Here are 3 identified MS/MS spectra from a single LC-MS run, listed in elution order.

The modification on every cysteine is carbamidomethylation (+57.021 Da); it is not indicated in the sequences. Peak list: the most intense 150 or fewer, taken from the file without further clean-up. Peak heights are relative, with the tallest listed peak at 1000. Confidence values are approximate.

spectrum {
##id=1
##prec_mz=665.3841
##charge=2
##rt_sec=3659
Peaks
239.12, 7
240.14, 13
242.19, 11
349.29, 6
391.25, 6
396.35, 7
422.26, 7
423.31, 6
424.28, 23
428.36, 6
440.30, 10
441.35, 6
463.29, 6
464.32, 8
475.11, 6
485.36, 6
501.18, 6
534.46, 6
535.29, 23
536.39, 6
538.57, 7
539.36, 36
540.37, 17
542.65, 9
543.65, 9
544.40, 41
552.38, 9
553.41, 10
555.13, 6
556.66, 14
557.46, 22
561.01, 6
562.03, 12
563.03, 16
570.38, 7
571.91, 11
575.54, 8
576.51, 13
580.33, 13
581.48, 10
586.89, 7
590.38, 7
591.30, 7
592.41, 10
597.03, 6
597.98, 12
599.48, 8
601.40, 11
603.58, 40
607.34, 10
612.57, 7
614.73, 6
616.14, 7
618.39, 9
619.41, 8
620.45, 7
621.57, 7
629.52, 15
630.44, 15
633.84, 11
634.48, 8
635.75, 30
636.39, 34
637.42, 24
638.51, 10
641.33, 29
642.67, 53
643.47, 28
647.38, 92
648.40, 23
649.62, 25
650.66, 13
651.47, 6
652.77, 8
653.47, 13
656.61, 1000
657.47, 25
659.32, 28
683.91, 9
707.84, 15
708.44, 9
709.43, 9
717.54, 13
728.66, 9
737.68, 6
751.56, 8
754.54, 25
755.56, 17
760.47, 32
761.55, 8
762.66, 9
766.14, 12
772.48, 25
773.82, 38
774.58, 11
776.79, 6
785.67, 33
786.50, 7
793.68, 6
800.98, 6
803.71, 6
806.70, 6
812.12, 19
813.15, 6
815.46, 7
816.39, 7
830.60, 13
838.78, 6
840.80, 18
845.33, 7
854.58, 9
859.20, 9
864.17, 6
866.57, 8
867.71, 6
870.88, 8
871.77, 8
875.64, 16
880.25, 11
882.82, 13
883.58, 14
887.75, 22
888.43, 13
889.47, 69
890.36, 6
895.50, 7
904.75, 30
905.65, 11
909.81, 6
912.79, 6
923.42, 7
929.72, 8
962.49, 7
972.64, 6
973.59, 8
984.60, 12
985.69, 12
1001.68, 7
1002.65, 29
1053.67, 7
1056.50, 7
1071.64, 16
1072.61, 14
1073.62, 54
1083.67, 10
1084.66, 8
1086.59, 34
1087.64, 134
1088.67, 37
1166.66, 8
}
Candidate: QKAIEIANAMLK
Assignment confidence: very high, 99%
Error: +3.8 ppm
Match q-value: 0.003
Protein: DUF2188 domain-containing protein (NWMN_2406, A0A0H3KIU5)
Position in protein: 45-56
Matched peaks:
| m/z | ion |
|---|---|
| 656.61 | precursor-18^2+ |
| 647.38 | y6 |
| 889.47 | y8 |
| 1073.62 | y10 |
| 760.47 | y7 |
| 1002.65 | y9 |
| 754.54 | b7 |
| 424.28 | b4-17 |
| 648.40 | y6 M+1 |
| 761.55 | y7 M+1 |
| 890.36 | y8 M+1 |

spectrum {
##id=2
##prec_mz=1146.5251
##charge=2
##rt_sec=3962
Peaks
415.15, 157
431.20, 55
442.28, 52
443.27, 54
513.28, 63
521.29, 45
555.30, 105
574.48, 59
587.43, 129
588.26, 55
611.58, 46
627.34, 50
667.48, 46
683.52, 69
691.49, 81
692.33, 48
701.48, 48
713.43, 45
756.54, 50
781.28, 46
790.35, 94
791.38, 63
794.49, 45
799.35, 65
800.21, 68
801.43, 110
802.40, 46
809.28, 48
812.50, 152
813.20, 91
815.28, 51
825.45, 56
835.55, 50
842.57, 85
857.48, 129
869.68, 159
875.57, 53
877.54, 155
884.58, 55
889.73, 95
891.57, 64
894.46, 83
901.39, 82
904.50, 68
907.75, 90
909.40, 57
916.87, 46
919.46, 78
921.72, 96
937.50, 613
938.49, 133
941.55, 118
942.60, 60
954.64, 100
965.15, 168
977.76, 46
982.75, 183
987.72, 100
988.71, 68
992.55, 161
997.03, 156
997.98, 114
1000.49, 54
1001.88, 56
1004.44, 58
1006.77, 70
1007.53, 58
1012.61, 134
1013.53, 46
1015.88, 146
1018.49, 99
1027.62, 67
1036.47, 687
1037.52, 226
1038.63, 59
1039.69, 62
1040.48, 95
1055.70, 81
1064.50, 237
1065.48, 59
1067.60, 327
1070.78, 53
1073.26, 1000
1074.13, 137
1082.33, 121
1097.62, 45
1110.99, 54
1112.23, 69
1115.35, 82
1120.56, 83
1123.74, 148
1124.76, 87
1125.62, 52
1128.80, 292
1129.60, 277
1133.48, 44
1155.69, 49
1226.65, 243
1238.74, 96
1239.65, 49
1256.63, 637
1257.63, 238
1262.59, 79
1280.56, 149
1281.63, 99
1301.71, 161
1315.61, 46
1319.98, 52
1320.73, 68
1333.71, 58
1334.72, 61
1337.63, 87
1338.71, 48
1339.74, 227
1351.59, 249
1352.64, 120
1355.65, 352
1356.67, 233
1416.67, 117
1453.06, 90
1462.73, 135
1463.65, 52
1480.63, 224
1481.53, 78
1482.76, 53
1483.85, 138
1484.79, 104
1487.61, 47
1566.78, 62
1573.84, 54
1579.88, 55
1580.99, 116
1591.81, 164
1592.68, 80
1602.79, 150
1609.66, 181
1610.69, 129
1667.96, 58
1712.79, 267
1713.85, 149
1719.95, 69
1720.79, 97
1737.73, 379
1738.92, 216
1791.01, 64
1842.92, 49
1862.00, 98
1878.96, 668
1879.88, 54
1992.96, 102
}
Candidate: VNDLIKEEAEDVKNDESTDE
Assignment confidence: very high, 99%
Error: +3.0 ppm
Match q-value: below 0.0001
Protein: Exodeoxyribonuclease 7 small subunit (xseB, P67460)
Position in protein: 57-76
Matched peaks:
| m/z | ion |
|---|---|
| 1073.26 | b19^2+ |
| 1036.47 | y9 |
| 1256.63 | b11 |
| 937.50 | y8 |
| 1737.73 | y15 |
| 1355.65 | b12 |
| 1712.79 | b15 |
| 1351.59 | y12 |
| 1257.63 | b11 M+1 |
| 1356.67 | b12 M+1 |
| 1037.52 | y9 M+1 |
| 1480.63 | y13 |
| 1738.92 | y15 M+1 |
| 982.75 | y17^2+ |
| 1609.66 | y14 |
| 965.15 | b17^2+ |
| 869.68 | y15^2+ |
| 812.50 | b7 |
| 1713.85 | b15 M+1 |
| 1280.56 | y11 |
| 1483.85 | b13 |
| 1012.61 | b9 |
| 938.49 | y8 M+1 |
| 1610.69 | y14 M+1 |
| 1352.64 | y12 M+1 |
| 941.55 | b8 |
| 555.30 | b5 |
| 1484.79 | b13 M+1 |
| 1018.49 | y9-18 |
| 1281.63 | y11 M+1 |
| 1337.63 | b12-18 |
| 1262.59 | y11-18 |
| 1481.53 | y13 M+1 |
| 919.46 | y8-18 |
| 683.52 | b6 |
| 942.60 | b8 M+1 |
| 1579.88 | b14-18 |
| 442.28 | b4 |
| 809.28 | y7 |
| 1013.53 | b9 M+1 |
| 794.49 | b7-18 |
| 1133.48 | y10-18 |

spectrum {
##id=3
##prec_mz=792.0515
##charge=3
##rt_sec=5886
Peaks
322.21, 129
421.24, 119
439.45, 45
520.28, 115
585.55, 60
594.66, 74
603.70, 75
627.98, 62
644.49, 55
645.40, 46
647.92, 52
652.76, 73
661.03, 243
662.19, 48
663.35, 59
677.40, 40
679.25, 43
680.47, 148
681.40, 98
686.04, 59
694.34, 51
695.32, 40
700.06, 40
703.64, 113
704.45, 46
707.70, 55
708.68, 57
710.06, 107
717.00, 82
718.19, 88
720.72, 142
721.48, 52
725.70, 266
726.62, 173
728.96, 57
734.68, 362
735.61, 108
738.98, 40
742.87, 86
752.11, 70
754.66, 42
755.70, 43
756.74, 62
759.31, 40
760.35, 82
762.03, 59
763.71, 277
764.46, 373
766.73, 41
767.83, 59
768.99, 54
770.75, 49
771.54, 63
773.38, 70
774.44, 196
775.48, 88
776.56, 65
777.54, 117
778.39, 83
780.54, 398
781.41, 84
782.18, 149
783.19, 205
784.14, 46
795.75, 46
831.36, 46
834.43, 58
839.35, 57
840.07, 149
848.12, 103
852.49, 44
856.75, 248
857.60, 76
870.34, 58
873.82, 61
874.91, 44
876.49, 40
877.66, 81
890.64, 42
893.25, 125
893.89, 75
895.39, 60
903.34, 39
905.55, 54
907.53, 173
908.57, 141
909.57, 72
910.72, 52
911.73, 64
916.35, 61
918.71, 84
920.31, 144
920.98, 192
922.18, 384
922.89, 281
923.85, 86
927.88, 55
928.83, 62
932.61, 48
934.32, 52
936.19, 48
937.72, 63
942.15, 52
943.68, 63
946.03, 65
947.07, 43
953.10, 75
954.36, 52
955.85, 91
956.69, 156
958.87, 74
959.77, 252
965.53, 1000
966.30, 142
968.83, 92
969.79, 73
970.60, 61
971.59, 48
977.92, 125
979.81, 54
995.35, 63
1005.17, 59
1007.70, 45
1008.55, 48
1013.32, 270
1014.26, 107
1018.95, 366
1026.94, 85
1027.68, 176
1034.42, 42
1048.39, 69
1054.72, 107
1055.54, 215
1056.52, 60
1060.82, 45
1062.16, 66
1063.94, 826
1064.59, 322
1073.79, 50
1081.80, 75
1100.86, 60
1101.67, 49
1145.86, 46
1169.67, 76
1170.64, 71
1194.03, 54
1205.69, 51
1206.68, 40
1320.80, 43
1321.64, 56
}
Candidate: TFTNAQGEREADFINCVVFR
Assignment confidence: high, 90%
Error: +6.5 ppm
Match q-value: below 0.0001
Protein: Single-stranded DNA-binding protein (NWMN_0358, A0A0H3K684)
Position in protein: 36-55
Matched peaks:
| m/z | ion |
|---|---|
| 1063.94 | y18^2+ |
| 734.68 | b13^2+ |
| 763.71 | y12^2+ |
| 1013.32 | y17^2+ |
| 856.75 | y14^2+ |
| 661.03 | b12^2+ |
| 907.53 | y7 |
| 680.47 | y5 |
| 920.31 | y15^2+ |
| 322.21 | y2 |
| 977.92 | b17^2+ |
| 421.24 | y3 |
| 520.28 | y4 |
| 1054.72 | y8 or y18-18^2+ |
| 848.12 | b15^2+ |
| 955.85 | y16^2+ |
| 1026.94 | b18^2+ |
| 1169.67 | y9 |
| 1170.64 | y9 M+1 |
| 1205.69 | b11 |
| 1206.68 | b11 M+1 |

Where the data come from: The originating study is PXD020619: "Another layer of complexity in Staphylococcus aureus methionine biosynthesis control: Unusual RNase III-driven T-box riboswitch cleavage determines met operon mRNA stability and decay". The sample analysed here came from Staphylococcus aureus subsp. aureus str. Newman. The sample: strain: Newman; material: cells; medium: chemically defined medium without methionine; treatment: methionine addition after methionine deprivation; dose: 10 mM methionine; time: 240 min after methionine addition; method: Orbitrap Elite, label-free. The digest was prepared with trypsin. Which fragmentation method? CID. Low-resolution MS/MS; allow 0.5 m/z on fragment masses.